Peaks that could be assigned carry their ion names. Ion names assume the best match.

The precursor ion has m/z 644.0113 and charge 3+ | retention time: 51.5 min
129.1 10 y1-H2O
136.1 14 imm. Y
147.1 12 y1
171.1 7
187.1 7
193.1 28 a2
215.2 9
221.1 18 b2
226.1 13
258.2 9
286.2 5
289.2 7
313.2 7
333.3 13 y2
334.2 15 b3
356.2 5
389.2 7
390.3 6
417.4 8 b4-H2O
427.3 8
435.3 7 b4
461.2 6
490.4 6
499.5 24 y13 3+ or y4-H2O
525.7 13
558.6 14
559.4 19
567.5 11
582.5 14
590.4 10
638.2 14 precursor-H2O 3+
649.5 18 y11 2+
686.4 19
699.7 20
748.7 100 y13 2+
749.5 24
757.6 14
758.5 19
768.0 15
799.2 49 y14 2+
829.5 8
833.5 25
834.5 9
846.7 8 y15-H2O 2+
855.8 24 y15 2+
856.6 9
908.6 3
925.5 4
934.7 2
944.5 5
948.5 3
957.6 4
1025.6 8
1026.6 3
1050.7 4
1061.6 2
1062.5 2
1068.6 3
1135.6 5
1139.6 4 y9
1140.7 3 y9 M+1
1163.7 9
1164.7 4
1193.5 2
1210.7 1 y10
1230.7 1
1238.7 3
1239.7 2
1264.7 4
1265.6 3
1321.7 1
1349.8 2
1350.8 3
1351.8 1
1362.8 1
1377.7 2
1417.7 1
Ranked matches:
1. GYLTPTSAREHLSALWK: 99%
Modified residues: none
Error: +0.6 ppm
Backbone bonds with an ion: 8 of 16

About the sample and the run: In terms of species, the sample is from Homo sapiens. Sample details: strain: HEK293T; material: cells; extract: GFP-Trap immunoprecipitate, on-bead tryptic digest. The digesting enzyme was trypsin. Peptides were fragmented with HCD and the spectra were recorded on Orbitrap Fusion. Low-resolution MS/MS; allow 0.5 m/z on fragment masses.